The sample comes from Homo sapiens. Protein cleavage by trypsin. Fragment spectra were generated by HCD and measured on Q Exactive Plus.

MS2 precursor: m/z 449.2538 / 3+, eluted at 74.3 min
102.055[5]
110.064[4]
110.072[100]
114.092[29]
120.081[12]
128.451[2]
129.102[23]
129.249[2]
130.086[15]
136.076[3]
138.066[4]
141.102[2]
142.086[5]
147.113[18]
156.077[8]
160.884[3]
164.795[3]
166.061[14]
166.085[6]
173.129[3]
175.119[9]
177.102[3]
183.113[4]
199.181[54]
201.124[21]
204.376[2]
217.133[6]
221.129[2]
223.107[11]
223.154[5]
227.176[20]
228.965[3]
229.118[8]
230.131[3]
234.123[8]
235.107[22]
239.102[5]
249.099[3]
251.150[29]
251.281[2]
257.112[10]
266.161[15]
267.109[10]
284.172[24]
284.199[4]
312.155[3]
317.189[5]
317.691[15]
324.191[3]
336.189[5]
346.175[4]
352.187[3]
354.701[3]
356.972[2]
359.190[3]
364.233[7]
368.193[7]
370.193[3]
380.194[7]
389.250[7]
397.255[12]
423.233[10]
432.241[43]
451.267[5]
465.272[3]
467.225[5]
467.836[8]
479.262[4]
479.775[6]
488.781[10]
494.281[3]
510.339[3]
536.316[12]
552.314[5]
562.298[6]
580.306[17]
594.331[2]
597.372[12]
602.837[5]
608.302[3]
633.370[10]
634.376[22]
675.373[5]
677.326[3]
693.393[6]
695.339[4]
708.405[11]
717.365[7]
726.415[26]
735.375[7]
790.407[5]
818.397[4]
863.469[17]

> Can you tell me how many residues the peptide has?
11 residues long.

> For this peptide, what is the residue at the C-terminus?
K, lysine.

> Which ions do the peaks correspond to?
m/z 147.113: y1 +K
m/z 284.172: y2 +H
m/z 397.255: y3 +L
m/z 510.339: y4 +I
m/z 597.372: y5 +S
m/z 726.415: y6 +E
m/z 863.469: y7 +H
m/z 432.241: y7(2+)
m/z 488.781: y8(2+) +I
m/z 602.837: y10(2+) +DL
m/z 142.086: b1 +[Formyl]-L
m/z 257.112: b2 +D
m/z 370.193: b3 +L
m/z 129.102: y1-H2O
m/z 130.086: y1-NH3
m/z 266.161: y2-H2O
m/z 708.405: y6-H2O
m/z 354.701: y6-H2O(2+)
m/z 423.233: y7-H2O(2+)
m/z 479.775: y8-H2O(2+)
m/z 536.316: y9-H2O(2+)
m/z 239.102: b2-H2O
m/z 352.187: b3-H2O
m/z 465.272: b4-H2O
m/z 818.397: b7-H2O
m/z 114.092: a1
m/z 229.118: a2
m/z 173.129: internal-SI-CO
m/z 183.113: internal-SI-H2O
m/z 199.181: internal-LI-CO
m/z 201.124: internal-SI
m/z 223.154: internal-IH-CO
m/z 227.176: internal-LI
m/z 249.099: internal-HE-H2O
m/z 251.150: internal-IH
m/z 267.109: internal-HE
m/z 364.233: internal-LIH
m/z 380.194: internal-IHE
m/z 451.267: internal-SILH
m/z 467.225: internal-IHES
m/z 479.262: internal-DLIH
m/z 102.055: E immonium
m/z 110.072: H immonium

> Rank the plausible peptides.
[Formyl]-LDLIHESILHK (85%)

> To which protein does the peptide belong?
Eukaryotic translation initiation factor 4 gamma 2 (EIF4G2, P78344), residues 220 to 230.